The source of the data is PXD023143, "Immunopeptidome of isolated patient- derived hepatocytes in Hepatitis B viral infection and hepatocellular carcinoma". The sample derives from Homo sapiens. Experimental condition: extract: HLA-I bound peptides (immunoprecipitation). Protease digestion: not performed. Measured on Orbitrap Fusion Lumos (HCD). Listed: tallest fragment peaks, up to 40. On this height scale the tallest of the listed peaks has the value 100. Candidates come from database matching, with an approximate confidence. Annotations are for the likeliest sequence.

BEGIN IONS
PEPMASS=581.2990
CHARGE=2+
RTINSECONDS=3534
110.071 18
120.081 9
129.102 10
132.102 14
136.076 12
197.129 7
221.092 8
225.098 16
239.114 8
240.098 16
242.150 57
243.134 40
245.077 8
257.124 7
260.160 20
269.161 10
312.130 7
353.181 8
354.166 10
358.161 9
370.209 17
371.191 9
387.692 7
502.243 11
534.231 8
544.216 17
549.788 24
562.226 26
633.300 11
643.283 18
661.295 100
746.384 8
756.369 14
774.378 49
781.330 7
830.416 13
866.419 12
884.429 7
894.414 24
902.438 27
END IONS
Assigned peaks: 132.102 is y1 +L, 260.160 is y2 +Q, 225.098 is b2 +SH, 312.130 is b3 +S, 562.226 is b5 +SY, 661.295 is b6 +V, 774.378 is b7 +L, 387.692 is b7(2+), 902.438 is b8 +Q, 242.150 is y2-18, 243.134 is y2-17, 370.209 is y3-18, 371.191 is y3-17, 544.216 is b5-18, 643.283 is b6-18, 756.369 is b7-18, 884.429 is b8-18, 534.231 is a5, 633.300 is a6, 746.384 is a7, 257.124 is QQ internal, 110.071 is Imm-H, 136.076 is Imm-Y
Ranking:
  SHSSYVLQQL, 99%
PTMs: none; Calculated monoisotopic mass: 1160.5826 Da; Precursor mass error: +0.7 ppm; Bond coverage: 7 of 9; Protein match: Zinc finger and BTB domain-containing protein 1 (ZBTB1, Q9Y2K1); Location: 5-14; Organism: Homo sapiens; Neutral mass: 1160.583 Da; Residues the ladder does not order: S1-H2, S4-Y5